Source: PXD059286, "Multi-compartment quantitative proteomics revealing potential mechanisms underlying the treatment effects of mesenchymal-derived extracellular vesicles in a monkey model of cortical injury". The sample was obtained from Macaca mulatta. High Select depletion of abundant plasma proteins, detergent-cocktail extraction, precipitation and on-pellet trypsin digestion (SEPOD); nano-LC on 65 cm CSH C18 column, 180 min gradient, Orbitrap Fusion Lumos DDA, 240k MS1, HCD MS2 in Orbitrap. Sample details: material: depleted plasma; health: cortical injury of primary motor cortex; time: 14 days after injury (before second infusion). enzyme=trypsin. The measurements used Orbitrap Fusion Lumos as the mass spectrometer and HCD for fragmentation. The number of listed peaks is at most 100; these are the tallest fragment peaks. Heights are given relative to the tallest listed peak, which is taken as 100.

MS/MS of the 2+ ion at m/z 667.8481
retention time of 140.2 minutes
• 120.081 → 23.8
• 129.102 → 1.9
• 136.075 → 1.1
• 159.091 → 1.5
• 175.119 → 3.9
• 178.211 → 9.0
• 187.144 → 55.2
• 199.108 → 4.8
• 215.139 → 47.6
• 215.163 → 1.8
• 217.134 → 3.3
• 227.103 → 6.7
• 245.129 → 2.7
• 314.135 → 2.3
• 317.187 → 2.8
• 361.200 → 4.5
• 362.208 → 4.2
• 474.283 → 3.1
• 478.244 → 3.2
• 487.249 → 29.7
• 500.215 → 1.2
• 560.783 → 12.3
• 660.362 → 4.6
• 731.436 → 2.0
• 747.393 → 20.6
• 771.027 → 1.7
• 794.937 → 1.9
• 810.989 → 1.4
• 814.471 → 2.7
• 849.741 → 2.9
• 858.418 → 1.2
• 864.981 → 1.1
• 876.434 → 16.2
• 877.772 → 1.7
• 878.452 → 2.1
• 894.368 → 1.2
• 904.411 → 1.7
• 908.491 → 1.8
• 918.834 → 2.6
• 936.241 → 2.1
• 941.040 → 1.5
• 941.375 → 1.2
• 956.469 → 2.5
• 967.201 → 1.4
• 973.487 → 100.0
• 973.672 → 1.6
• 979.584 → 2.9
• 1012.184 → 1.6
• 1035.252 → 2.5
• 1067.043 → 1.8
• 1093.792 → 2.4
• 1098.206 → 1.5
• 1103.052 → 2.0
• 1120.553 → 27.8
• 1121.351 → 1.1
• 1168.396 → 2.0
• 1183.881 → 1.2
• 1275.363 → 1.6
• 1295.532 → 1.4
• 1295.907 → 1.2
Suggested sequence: TLFPESWLWR (99%)
Calculated monoisotopic mass: 1333.6819 Da
Precursor error: -0.2 ppm
Explained intensity: 83%
Bonds covered: 8 of 9
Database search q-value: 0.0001
Measured neutral mass: 1333.682 Da
Order taken from the database: T1-L2
Labelled peaks: 175.119 [y1]; 361.200 [y2]; 474.283 [y3]; 660.362 [y4]; 747.393 [y5]; 876.434 [y6]; 973.487 [y7]; 487.249 [y7(2+)]; 1120.553 [y8]; 560.783 [y8(2+)]; 215.139 [b2]; 362.208 [b3]; 858.418 [y6-18]; 478.244 [y7-18(2+)]; 187.144 [a2]; 199.108 [int. PE-28]; 217.134 [int. FP-28]; 227.103 [int. PE]; 245.129 [int. FP]; 314.135 [int. PES]; 500.215 [int. PESW]; 120.081 [F immonium]; 159.091 [W immonium]